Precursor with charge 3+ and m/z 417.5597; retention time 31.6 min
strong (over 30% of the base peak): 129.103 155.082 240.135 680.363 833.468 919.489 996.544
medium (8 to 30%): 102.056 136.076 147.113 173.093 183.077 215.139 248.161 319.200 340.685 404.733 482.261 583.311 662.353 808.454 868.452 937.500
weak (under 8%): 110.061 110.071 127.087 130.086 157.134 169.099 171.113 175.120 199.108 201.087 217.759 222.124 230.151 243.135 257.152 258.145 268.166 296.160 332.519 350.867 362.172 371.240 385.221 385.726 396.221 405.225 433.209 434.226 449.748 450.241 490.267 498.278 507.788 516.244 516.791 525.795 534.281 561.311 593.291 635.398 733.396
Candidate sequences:
1. EAIEKPTYATK [99%]
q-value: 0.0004 | From protein: Actin-related protein 3 (ACTR3, P61158) | Taxon: Homo sapiens | Observed mass: 1249.657 Da | Order not fixed by the main ion series: none
Marked peaks:
147.113: y1
248.161: y2
319.200: y3
482.261: y4
583.311: y5
680.363: y6
340.685: y6^2+
808.454: y7
404.733: y7^2+
937.500: y8
525.795: y9^2+
350.867: y9^3+
561.311: y10^2+
201.087: b2
129.103: y1-H2O
130.086: y1-NH3
230.151: y2-H2O
662.353: y6-H2O
396.221: y7-NH3^2+
919.489: y8-H2O
516.791: y9-H2O^2+
183.077: b2-H2O
296.160: b3-H2O
102.056: a1
173.093: a2
171.113: internal PT-CO
199.108: internal PT
215.139: internal IE-CO
240.135: internal EK-H2O
243.135: internal IE
258.145: internal EK
362.172: internal PTY
433.209: internal PTYA
490.267: internal KPTY
136.076: imm(Y)

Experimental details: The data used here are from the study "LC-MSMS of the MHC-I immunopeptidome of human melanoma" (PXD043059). Sample source (organism): Homo sapiens. Recorded for this sample: extract: MHC class I immunoprecipitated peptides. No protease was added before measurement. The instrument used was orbitrap.